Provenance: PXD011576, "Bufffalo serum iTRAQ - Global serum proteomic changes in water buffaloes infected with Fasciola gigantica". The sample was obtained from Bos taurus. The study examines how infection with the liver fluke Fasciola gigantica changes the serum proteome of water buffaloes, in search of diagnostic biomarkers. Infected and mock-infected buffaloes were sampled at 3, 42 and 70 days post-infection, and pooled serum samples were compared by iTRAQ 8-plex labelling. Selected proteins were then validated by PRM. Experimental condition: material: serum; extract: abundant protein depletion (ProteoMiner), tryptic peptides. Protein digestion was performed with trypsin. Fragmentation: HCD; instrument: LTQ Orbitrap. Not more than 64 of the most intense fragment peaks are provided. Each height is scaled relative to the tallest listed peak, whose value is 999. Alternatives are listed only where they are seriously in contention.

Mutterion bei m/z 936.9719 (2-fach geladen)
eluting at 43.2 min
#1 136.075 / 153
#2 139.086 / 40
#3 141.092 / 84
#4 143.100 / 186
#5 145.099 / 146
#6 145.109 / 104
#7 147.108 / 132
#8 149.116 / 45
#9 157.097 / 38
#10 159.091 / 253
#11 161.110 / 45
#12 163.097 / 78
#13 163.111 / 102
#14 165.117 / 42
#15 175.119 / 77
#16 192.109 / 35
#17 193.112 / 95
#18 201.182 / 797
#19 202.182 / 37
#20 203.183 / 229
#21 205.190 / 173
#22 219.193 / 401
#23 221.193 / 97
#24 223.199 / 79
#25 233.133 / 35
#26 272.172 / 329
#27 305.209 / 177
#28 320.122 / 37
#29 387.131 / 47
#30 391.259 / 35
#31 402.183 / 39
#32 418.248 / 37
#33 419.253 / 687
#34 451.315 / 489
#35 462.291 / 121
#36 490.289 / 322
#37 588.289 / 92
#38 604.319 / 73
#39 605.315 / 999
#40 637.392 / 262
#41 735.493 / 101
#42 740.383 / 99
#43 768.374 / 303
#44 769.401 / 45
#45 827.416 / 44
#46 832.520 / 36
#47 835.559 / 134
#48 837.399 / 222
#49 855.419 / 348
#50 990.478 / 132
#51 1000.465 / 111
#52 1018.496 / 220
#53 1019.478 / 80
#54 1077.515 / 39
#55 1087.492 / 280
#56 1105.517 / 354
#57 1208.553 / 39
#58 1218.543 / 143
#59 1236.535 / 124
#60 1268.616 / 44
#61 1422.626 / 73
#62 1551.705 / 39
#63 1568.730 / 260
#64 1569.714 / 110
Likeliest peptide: [+304.2054]-NADYSYSMWK[+304.2054] (99%)
Modifications: an iTRAQ 8-plex tag on the N-terminus and an iTRAQ 8-plex tag on K10
Calculated monoisotopic mass: 1871.9337 Da
Precursor mass error: -2.4 ppm
Explained intensity: 55%
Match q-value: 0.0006
Protein's organism: Bos taurus
Precursor neutral mass: 1871.929 Da
Order taken from the database: Y6-S7
Peak labels: 451.315 y1, 637.392 y2, 1268.616 y7, 419.253 b1, 490.289 b2, 605.315 b3, 768.374 b4, 855.419 b5, 1105.517 b7, 1236.535 b8, 1422.626 b9, 588.289 b3-NH3, 837.399 b5-H2O, 1000.465 b6-H2O, 1087.492 b7-H2O, 1218.543 b8-H2O, 391.259 a1, 462.291 a2, 740.383 a4, 827.416 a5, 1077.515 a7, 1208.553 a8, 136.075 imm(Y), 159.091 imm(W), 305.209 cleaved tag